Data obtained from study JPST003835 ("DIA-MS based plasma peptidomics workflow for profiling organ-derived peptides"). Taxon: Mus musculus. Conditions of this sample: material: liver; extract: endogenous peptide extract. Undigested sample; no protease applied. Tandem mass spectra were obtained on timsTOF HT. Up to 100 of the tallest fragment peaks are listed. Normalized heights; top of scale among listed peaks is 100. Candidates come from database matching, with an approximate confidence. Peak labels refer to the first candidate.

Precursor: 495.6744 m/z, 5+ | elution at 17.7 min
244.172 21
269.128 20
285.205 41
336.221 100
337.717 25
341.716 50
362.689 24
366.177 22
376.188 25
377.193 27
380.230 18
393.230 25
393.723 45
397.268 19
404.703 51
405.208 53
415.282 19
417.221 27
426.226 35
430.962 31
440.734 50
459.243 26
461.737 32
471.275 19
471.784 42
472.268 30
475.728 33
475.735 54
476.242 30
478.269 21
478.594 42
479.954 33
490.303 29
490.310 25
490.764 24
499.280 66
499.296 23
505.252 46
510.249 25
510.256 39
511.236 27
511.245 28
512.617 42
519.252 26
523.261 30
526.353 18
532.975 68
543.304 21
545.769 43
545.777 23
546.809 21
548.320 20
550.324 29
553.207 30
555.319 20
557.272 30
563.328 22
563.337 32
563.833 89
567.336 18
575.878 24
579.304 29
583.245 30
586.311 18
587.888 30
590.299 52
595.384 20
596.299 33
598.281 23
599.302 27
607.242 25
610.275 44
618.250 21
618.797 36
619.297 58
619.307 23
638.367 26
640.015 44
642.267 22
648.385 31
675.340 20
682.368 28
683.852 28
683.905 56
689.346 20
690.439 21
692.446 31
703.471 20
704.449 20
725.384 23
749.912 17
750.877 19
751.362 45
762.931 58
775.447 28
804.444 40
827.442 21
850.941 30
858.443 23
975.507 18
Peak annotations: 269.128: b2-H2O, 336.221: y5^2, 376.188: b6^2, 404.703: b7^2, 405.208: b7^2 iso1, 475.735: b9^2, 479.954: y14^3, 490.764: y9-NH3^2, 499.280: y9^2, 510.249: b10-H2O^2, 519.252: b10^2, 526.353: y4-NH3, 545.769: b11-H2O^2, 563.328: y10^2, 590.299: b12^2, 596.299: b5-H2O, 610.275: b13-NH3^2, 618.797: b13^2, 640.015: y20^3, 648.385: y12^2, 675.340: b14^2, 683.905: y13^2, 751.362: b6, 762.931: y15^2
Candidates, best first:
1. [+42.0106]-MIRNGHGAASAAGLKGPGDQRIVR (highly likely)
Mods: acetylation on the N-terminus
Formula: C103H176N38O31S
Calculated monoisotopic mass: 2473.3084 Da
Error: +11.0 ppm
Share of listed intensity explained: 31%
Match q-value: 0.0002
Precursor neutral mass: 2473.336 Da
Order not shown by the fragments: M1-N4, G5-H6, G16-D19, Q20-R24